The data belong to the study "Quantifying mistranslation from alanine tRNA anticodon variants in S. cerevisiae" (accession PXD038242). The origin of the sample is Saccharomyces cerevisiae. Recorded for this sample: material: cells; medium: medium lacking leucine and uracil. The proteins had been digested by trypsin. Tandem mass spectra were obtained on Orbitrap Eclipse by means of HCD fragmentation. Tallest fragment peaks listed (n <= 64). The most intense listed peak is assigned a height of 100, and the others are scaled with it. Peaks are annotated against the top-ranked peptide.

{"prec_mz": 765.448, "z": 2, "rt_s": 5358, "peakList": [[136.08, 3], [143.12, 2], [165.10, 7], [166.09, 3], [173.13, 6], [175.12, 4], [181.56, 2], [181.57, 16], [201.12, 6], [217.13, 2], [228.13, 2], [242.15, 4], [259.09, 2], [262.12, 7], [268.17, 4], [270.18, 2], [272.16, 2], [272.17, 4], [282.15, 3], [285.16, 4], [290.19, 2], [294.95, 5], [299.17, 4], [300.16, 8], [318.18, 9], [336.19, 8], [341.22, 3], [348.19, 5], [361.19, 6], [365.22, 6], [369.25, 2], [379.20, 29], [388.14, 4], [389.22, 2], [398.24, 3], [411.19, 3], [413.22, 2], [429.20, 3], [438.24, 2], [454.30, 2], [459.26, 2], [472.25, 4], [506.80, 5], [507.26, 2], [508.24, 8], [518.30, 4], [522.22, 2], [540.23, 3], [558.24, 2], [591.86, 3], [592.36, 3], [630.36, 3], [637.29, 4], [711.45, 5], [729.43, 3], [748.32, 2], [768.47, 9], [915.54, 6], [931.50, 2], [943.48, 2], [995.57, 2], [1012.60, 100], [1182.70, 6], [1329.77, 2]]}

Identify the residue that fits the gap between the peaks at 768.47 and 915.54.
The separation is 147.07, consistent with phenylalanine (F) at residue mass 147.07.

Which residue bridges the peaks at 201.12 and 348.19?
Peak-to-peak difference 147.07; matches phenylalanine (F), residue mass 147.07.

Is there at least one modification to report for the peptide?
Yes - acetylation on K4.

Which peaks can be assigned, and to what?
Imm-K(ac) (143.12), a2+ (173.13), y1+ (175.12), b2+ (201.12), internal-LN (228.13), internal-K[Acetyl]P (268.17), internal-FK[Acetyl]-CO (290.19), internal-FK[Acetyl] (318.18), internal-ILN (341.22), b3+ (348.19), internal-K[Acetyl]PFG (472.25), y9++ (506.80), b4+ (518.30), y10++ (591.86), y10++ iso1 (592.36), y6+ (711.45), y7+ (768.47), y8+ (915.54), y9-NH3+ (995.57), y9+ (1012.60), y10+ (1182.70), y11+ (1329.77)

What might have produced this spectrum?
SLFK[Acetyl]PFGPILNVR
Confidence in the match: very strong, 99%